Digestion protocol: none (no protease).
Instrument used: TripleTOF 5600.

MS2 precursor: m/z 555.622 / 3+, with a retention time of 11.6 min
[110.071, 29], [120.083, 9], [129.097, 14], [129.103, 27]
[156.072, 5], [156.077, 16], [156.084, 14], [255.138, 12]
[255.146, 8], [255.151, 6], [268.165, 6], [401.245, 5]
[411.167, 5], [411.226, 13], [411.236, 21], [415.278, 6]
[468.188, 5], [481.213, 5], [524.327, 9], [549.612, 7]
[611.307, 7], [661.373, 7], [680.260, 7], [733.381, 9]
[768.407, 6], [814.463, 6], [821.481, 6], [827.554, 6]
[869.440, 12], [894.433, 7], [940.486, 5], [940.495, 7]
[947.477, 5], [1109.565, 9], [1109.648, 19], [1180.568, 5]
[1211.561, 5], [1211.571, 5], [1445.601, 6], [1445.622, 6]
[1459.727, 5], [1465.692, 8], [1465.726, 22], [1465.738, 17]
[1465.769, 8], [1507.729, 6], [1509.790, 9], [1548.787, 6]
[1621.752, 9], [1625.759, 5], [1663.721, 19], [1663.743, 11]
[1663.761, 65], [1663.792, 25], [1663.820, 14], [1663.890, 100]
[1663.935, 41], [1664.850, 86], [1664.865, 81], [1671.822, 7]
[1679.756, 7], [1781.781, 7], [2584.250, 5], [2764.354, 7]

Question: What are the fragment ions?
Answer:
mz,ion
156.077,y1 +H
255.146,y2 +V
411.236,y4 +GV
524.327,y5 +I
869.440,y8 +DET
940.486,y9 +A
611.307,y12++ +GHS
1465.726,y14 +ML
733.381,y14++
1509.790,b15
894.433,b9-NH3
549.612,precursor-H2O+++
1664.865,precursor
110.071,imm. H

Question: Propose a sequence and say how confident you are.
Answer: AKMLGHSADETIGVVH, 99%